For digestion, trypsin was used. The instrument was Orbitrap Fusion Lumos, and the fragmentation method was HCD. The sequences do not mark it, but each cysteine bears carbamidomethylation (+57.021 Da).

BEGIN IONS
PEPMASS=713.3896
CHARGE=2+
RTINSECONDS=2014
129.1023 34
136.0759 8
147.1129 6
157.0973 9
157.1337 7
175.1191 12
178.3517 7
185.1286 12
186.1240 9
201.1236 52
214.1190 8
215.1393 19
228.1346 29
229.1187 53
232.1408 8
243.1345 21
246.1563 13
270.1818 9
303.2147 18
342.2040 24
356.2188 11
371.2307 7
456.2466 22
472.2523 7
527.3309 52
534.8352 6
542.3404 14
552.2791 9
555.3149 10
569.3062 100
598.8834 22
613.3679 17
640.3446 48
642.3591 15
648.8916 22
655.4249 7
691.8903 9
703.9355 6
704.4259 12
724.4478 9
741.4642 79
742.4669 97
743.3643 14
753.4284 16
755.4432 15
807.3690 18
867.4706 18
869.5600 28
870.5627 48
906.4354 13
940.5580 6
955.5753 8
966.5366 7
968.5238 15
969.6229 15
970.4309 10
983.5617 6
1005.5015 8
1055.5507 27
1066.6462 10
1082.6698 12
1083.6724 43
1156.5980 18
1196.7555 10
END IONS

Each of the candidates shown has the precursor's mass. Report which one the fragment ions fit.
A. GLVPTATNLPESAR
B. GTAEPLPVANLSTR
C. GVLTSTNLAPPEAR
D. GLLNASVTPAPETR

The answer is GVLTSTNLAPPEAR, option C.

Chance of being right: 99%
Marked peaks: 129.1023 (a2+), 157.0973 (b2+), 175.1191 (y1+), 246.1563 (y2+), 270.1818 (b3+), 371.2307 (b4+), 472.2523 (y4+), 552.2791 (y5-NH3+), 569.3062 (y5+), 640.3446 (y6+), 753.4284 (y7+), 867.4706 (y8+), 968.5238 (y9+), 1055.5507 (y10+), 1156.5980 (y11+)
Apparently also in the isolation window: DIINVKPLIDRK, 2+, precursor 712.44. Ions: 147.1129 (y1+), 229.1187 (b2+), 303.2147 (y2+), 342.2040 (b3+), 456.2466 (b4+), 555.3149 (b5+), 741.4642 (y6+), 869.5600 (y7+), 1082.6698 (y9+)